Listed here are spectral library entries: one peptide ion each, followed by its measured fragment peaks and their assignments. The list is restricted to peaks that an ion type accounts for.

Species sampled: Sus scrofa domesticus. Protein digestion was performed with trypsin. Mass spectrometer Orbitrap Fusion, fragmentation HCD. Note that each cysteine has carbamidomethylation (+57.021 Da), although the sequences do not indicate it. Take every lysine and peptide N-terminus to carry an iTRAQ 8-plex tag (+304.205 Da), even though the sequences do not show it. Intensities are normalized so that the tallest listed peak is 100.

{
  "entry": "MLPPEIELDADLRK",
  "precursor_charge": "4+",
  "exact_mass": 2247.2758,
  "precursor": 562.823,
  "mz": [360.753,408.254,436.249,451.314,549.332,567.841,632.364,688.905,801.951,1004.547],
  "intensity": [39,11,79,100,55,11,11,16,15,15],
  "assignment": ["y3^2","a1","b1","y1","b2","y7^2","y8^2","y9^2","y11^2","y6-17"]
}
Probability correct: 0.99

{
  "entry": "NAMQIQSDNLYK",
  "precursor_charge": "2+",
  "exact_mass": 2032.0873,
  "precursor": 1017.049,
  "mz": [136.076,242.149,260.106,391.256,419.251,451.313,462.294,490.288,593.335,614.377,621.328,721.397,727.465,732.362,749.387,834.479,841.504,845.453,862.471,956.534,962.533,990.530,1008.529,1043.561,1077.557,1154.592,1171.620,1175.576,1192.589,1284.704,1306.626,1419.723,1582.777],
  "intensity": [11,5,5,9,98,69,26,71,18,33,59,16,9,7,100,10,21,4,49,6,4,28,7,13,5,6,9,5,15,7,15,7,5],
  "assignment": ["Y immonium","int QI","int MQ","a1","b1","y1","a2","b2","a3","y2","b3","a4","y3","b4-17","b4","a5","y4","b5-17","b5","y5","a6","b6","parent-17^2","y6","b7","y7-17","y7","b8-17","b8","y8","b9","b10","b11"]
}
Probability correct: 0.99

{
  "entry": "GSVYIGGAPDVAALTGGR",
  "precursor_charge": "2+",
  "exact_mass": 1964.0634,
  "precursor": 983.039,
  "mz": [175.119,213.089,312.155,362.229,390.209,421.264,431.251,449.261,520.335,530.321,548.329,574.326,645.371,683.405,711.394,744.437,824.479,881.503,938.522,956.516,974.522,1009.561,1084.578,1141.598,1254.688,1417.746,1516.818],
  "intensity": [39,15,14,58,17,22,30,76,39,20,71,15,16,29,86,100,31,16,12,37,12,31,24,80,39,39,13],
  "assignment": ["y1","int PD","int PDV","b1","y4","a2","b2-18","b2","a3","b3-18","b3","y6","y7","a4","b4","y8","b5","b6","b7","y10","parent-17^2","b8","y12","y13","y14","y15","y16"]
}
Probability correct: 0.99

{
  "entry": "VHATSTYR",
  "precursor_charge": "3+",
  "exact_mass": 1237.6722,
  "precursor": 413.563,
  "mz": [110.071,112.087,136.076,158.093,175.119,271.171,321.155,338.184,376.283,404.275,422.208,439.233,526.264,609.301,627.305,698.344],
  "intensity": [100,3,16,8,26,9,8,3,5,41,3,3,5,3,9,10],
  "assignment": ["H immonium","R-17 immonium","Y immonium","y1-17","y1","b2^2","y2-17","y2","a1","b1","y3-17","y3","y4","y5-18","y5","y6"]
}
Probability correct: 0.99